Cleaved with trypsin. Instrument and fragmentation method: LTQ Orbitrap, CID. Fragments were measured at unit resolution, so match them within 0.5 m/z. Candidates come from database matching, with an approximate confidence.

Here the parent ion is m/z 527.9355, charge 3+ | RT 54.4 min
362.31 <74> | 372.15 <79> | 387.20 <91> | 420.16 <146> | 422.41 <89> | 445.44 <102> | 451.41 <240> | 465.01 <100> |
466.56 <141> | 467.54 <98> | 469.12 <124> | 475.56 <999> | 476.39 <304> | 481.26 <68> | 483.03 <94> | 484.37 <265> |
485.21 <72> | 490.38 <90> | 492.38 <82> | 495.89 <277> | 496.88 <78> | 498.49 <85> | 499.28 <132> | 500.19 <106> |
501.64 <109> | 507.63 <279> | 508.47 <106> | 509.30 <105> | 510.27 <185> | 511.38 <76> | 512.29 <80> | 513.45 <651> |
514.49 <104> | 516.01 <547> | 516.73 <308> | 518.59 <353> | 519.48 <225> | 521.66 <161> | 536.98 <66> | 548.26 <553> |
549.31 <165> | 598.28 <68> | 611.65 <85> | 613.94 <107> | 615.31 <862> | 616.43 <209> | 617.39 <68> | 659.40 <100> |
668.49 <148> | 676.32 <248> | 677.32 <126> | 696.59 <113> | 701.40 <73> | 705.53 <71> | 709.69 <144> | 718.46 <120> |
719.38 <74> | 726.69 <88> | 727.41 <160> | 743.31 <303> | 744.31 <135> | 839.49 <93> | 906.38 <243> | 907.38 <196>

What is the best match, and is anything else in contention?
TERIDQYKGENTK (prob. 99%)

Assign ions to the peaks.
b_5+: 615.31
y_5+: 548.26
b_6+: 743.31
y_8++: 484.37
y_6+ or y_11++: 676.32
b_7+: 906.38
b_5+ isotope: 616.43
y_5+ isotope: 549.31
y_7++: 420.16
b_6+ isotope: 744.31
b_12++: 718.46
y_7+: 839.49
b_3+: 387.20
b_6++: 372.15
y_3+: 362.31